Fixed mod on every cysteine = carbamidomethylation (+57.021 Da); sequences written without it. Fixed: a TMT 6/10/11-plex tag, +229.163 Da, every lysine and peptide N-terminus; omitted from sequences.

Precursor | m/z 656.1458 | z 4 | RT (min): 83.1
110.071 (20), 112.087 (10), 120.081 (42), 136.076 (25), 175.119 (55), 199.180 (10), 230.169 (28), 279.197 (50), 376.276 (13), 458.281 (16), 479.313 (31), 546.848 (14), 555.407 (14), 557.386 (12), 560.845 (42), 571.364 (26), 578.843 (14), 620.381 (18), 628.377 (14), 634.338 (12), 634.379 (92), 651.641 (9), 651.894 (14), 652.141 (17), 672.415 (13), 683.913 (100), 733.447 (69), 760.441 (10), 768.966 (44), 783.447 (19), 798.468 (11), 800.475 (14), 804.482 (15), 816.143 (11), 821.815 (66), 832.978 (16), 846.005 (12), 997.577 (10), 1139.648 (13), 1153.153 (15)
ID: LKQEYFVVAATLQDIIRR - very high, 99%
Formula: C115[13C]8H203N29[15N]2O31; Theoretical neutral mass: 2620.5470 Da; Matched intensity: 76%; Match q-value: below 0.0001; Measured neutral mass: 2620.554 Da; Order not fixed by the main ion series: K2-E4, T11-L12, I15-R17
Fragment matches:
112.087  imm. R-NH3
120.081  imm. F
136.076  imm. Y
175.119  y1
230.169  cleaved tag
279.197  y4++
479.313  b4++
557.386  y4
560.845  b5++
578.843  y10++
628.377  y11++
634.379  b6++
651.641  parent-H2O++++
651.894  parent-NH3++++
652.141  parent-NH3++++ isotope
672.415  y5
683.913  b7++
733.447  b8++
760.441  y17+++
768.966  b9++
783.447  y6-NH3
800.475  y6
804.482  b10++
832.978  y14++
846.005  b11-H2O++
997.577  y8-NH3
1139.648  y10-NH3

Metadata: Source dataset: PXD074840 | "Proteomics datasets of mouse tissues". The biological source of the sample is Mus musculus. Tissue-resolved proteome and N-glycoproteome atlas of adult male and female C57BL/6N mice across many tissues. Each tissue was analysed as a TMT 11-plex set of five males and five females plus a pooled reference. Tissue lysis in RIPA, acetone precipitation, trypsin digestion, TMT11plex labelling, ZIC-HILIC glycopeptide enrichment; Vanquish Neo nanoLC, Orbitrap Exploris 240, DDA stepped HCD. Sample details: strain: C57BL/6N; sex: male and female mixed in TMT set. The digesting enzyme was trypsin. Instrument used: Orbitrap Exploris 240. Fragmentation used: HCD.